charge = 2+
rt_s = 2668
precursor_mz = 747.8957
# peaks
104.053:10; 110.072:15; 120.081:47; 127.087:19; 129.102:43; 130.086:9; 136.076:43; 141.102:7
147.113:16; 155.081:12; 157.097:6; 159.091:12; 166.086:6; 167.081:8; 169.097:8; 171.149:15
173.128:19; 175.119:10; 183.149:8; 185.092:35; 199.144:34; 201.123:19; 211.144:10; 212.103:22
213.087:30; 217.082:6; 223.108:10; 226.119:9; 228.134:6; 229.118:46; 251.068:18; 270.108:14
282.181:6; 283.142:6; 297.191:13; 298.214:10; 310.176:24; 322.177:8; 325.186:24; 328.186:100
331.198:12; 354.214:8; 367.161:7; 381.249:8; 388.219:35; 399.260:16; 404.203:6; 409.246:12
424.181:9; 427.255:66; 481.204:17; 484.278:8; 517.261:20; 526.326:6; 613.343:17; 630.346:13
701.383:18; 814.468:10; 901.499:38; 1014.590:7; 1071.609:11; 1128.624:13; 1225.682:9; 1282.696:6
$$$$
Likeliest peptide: [Delta:H(2)C(2)]-DAGPGGLSLAIEGPSK
Conf.: 0.85
Mods: an acetaldehyde adduct on the N-terminus
Monoisotopic mass: 1493.7726 Da
Explained intensity: 47%
Explained peaks: {"147.113": "y1", "331.198": "y3", "388.219": "y4", "517.261": "y5", "630.346": "y6", "701.383": "y7", "814.468": "y8", "901.499": "y9", "1014.590": "y10", "1071.609": "y11", "1128.624": "y12", "1225.682": "y13", "613.343": "y13++", "1282.696": "y14", "213.087": "b2", "270.108": "b3", "367.161": "b4", "424.181": "b5", "481.204": "b6", "129.102": "y1-H2O", "130.086": "y1-NH3", "185.092": "a2", "212.103": "internal GPG", "226.119": "internal AGP", "228.134": "internal GGL", "283.142": "internal AGPG", "298.214": "internal LAI", "325.186": "internal PGGL", "427.255": "internal LAIE"}

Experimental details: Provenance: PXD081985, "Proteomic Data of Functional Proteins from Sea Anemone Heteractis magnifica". Experimental condition: organism: Heteractis magnifica; material: tentacle tissue. Proteins were cut into peptides with trypsin. Fragment spectra were generated by HCD and measured on Q Exactive.